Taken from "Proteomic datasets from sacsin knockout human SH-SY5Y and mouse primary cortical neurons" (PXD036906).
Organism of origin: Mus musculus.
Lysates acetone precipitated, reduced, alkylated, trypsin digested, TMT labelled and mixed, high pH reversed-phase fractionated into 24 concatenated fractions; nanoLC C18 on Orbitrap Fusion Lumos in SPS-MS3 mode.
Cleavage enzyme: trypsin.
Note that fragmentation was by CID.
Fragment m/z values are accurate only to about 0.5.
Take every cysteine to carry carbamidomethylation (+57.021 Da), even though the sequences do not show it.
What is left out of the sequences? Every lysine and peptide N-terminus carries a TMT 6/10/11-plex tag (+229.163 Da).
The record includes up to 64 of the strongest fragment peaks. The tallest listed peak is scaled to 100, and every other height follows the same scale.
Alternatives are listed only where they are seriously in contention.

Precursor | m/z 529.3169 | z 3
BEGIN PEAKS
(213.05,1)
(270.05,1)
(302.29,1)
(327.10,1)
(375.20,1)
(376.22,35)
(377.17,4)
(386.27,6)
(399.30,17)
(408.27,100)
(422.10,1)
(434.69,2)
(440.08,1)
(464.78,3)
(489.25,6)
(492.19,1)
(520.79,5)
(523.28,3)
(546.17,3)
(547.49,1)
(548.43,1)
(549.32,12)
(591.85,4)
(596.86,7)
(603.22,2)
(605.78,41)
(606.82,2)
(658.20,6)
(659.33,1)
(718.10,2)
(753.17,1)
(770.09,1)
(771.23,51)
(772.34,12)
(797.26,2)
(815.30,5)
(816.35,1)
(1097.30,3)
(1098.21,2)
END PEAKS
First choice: IWEIPDGGLK
Match probability: 99%
Alternative assignments: none
Modified residues: only the fixed ones
Formula: C69[13C]8H122N14[15N]2O19
Monoisotopic mass: 1584.9281 Da
Bonds covered: 6 of 9
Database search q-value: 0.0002
Taxon: Mus musculus
Order not fixed by the main ion series: I1-E3, P5-D6
Explained peaks: y(6)²⁺ at 408.27, b(4) at 771.23, b(9)²⁺ at 605.78, y(1) at 376.22, y(6)-H2O²⁺ at 399.30, b(8)²⁺ at 549.32, b(4) isotope at 772.34, b(9)-H2O²⁺ at 596.86, b(3) at 658.20, y(2) at 489.25, b(4)²⁺ at 386.27, y(6) at 815.30, y(1) isotope at 377.17, y(3) at 546.17, b(8) at 1097.30, parent-H2O³⁺ at 523.28, y(7)²⁺ at 464.78, y(4) at 603.22, y(6)-H2O at 797.26, b(8) isotope at 1098.21, b(3) isotope at 659.33, y(6) isotope at 816.35